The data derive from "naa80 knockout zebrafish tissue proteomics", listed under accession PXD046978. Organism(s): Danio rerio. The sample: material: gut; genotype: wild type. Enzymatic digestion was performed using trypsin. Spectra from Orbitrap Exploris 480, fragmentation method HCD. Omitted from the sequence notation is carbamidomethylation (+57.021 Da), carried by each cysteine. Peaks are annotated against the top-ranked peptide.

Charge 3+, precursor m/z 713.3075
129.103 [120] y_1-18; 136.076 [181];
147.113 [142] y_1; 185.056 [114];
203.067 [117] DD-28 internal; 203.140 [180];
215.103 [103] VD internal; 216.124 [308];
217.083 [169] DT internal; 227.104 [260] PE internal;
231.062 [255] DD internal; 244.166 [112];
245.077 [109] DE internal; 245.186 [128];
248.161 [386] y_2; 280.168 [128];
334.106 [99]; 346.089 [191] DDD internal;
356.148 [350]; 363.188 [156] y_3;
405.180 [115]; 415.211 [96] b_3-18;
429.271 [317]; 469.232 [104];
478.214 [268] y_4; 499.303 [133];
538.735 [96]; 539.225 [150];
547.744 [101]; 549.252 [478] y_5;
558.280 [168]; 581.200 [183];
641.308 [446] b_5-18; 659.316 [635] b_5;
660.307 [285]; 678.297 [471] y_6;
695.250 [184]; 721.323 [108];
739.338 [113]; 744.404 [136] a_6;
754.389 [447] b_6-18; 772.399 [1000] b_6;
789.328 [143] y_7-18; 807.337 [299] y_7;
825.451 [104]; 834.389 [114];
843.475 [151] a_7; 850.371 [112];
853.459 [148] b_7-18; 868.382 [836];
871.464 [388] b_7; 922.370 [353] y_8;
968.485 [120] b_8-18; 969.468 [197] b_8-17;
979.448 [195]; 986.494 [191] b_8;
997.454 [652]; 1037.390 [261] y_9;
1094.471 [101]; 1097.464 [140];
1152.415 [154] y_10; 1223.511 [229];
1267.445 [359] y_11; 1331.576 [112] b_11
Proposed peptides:
1) EFRPELVDDDDEEADDTK (confidence 99%)
Modified residues: none
Elemental formula: C88H132N22O40
Error: +1.7 ppm
Matched intensity: 59%
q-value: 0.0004
Source protein: Zinc finger CCCH domain-containing protein 15 (zc3h15, Q803J8)
Taxon: Danio rerio
Neutral mass: 2136.901 Da
Residues the ladder does not order: E1-E5